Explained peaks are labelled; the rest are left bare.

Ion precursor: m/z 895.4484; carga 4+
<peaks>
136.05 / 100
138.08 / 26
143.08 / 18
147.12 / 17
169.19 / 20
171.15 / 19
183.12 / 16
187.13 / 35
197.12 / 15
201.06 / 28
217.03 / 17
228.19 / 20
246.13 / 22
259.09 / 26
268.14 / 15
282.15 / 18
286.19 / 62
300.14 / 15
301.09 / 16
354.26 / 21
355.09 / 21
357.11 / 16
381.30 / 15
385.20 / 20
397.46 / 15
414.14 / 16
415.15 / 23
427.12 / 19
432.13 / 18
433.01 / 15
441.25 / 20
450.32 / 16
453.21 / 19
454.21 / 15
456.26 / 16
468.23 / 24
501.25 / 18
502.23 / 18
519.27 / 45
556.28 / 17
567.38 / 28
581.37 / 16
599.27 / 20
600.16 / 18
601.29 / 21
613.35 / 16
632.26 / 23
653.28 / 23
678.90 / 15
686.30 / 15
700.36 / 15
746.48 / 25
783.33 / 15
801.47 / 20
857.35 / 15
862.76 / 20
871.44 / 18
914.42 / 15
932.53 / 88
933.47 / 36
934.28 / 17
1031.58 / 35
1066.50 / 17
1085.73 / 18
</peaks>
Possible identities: no reliable match
Measured neutral mass: 3577.764 Da

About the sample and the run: Sample species: Mus musculus. Measured on Orbitrap Fusion Lumos. Low-resolution MS/MS; allow 0.5 m/z on fragment masses.